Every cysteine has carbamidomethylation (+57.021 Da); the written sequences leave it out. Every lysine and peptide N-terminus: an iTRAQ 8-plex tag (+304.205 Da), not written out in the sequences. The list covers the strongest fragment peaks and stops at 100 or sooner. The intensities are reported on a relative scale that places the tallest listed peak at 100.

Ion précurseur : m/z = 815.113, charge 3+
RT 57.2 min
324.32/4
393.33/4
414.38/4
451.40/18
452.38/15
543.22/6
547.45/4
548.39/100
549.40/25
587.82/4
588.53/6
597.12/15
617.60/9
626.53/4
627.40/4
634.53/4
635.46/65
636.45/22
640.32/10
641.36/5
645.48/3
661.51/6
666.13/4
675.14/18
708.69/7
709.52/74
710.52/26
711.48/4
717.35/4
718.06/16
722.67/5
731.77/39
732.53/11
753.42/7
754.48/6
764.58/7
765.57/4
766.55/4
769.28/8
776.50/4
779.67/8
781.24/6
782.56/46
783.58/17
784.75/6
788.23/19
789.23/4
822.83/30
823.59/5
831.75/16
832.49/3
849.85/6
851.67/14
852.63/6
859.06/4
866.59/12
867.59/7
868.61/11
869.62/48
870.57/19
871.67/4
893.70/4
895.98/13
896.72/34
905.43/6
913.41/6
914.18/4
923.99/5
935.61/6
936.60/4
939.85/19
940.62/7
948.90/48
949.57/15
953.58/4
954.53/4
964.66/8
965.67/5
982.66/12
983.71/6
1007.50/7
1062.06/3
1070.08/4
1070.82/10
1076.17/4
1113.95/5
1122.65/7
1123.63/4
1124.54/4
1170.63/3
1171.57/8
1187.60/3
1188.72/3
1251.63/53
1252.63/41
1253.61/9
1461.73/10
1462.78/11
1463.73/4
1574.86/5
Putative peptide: FSGLPSNDEPILSFSPK
Confidence: 99%
Calculated monoisotopic mass: 2442.3256 Da; Cleavages seen: 11 of 16; Protein match: Phosphatidylinositol 4-phosphate 3-kinase C2 domain-containing subunit alpha (Pik3c2a, D3ZTF6); Residues: 1399-1415; Precursor neutral mass: 2442.317 Da
Explained peaks:
y1+ +K	451.40
y2+ +P	548.39
y3+ +S	635.46
y4+ +F	782.56
y5+ +S	869.62
y6+ +L	982.66
y8++ +PI	597.12
y9++ +E	661.51
b4+	709.52
b6+ +PS	893.70
b8+ +ND	1122.65
b9+ +E	1251.63
b9++	626.53
b10++ +P	675.14
b11+ +I	1461.73
b11++	731.77
b12+ +L	1574.86
b12++	788.23
b13++ +S	831.75
b15++ +FS	948.90
y4-H2O+	764.58
y6-H2O+	964.66
b14-H2O++	895.98
b15-H2O++	939.85
b9-H2O++ or y3-H2O+	617.60
y2+ iso1	549.40
y3+ iso1	636.45
b4+ iso1	710.52
y4+ iso1	783.58
y5+ iso1	870.57
y6+ iso1	983.71
b8+ iso1	1123.63
b9+ iso1	1252.63

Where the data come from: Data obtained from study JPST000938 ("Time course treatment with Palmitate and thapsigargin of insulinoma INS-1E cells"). Species sampled: Rattus rattus. Sample details: material: INS-1E insulinoma cells; strain: INS-1E. Proteins were subjected to digestion with trypsin. Instrument: LTQ Orbitrap Velos; fragmentation: CID. Expect fragment mass errors of up to 0.5 m/z.